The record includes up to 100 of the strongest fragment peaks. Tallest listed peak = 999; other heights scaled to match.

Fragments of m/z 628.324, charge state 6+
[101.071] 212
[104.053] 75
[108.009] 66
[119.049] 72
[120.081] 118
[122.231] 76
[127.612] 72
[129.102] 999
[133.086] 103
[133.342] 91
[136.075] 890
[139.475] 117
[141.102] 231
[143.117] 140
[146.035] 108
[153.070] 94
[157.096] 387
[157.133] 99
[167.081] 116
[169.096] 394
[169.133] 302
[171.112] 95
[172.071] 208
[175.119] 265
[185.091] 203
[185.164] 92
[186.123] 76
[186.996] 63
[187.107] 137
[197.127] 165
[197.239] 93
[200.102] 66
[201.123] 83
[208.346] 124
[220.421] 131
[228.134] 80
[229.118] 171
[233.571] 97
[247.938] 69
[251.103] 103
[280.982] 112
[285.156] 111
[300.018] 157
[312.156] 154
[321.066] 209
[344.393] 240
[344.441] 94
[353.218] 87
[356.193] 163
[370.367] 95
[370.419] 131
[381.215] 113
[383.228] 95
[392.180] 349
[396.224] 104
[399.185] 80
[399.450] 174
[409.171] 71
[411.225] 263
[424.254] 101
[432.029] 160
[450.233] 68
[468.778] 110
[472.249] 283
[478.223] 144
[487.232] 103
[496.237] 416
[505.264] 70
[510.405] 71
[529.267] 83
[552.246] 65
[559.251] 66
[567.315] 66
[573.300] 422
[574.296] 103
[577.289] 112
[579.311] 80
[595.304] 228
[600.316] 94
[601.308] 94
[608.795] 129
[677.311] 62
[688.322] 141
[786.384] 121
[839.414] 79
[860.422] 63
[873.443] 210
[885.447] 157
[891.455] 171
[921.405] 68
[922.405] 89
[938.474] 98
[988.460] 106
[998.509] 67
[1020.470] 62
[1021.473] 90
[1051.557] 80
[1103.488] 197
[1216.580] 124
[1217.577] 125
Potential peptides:
* GVQAMLDAVIDYLPSPVDVPAINGILDDGKDTPAER | 90%
Formula: C165H266N42O56S
Theoretical neutral mass: 3763.8979 Da
Bonds covered: 17 of 35
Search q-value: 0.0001
Protein: Elongation factor G (fusA, P0A6N0)
Precursor neutral mass: 3763.900 Da
Order taken from the database: G1-V2, D7-A8, I10-V17, D18-V19, P20-I25, G29-K30, P33-E35
Peaks accounted for:
175.12  y1+
472.25  y4+
573.30  y5+
688.32  y6+
873.44  y8+
988.46  y9+
1103.49  y10+
552.25  y10++
1216.58  y11+
608.80  y11++
891.46  y17++
998.51  y19++
157.10  b2+
285.16  b3+
356.19  b4+
487.23  b5+
600.32  b6+
786.38  b8+
885.45  b9+
129.10  a2+
312.16  int(PVD)
381.22  int(PSPV)
392.18  int(IDY)
396.22  int(PAIN)
399.19  int(SPVD)
411.23  int(PVDV)
496.24  int(PSPVD)
505.26  int(IDYL)
579.31  int(PVDVPA)
595.30  int(PSPVDV)
101.07  immonium Q
104.05  immonium M
136.08  immonium Y
1217.58  y11+ M+1

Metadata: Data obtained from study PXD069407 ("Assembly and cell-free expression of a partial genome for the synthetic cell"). A multicistronic plasmid carrying several genes relevant to a synthetic cell, forming a partial minimal genome, was expressed in the recombinant PURE cell-free system. Enzyme used for proteolysis: trypsin. The spectra were recorded on Q Exactive.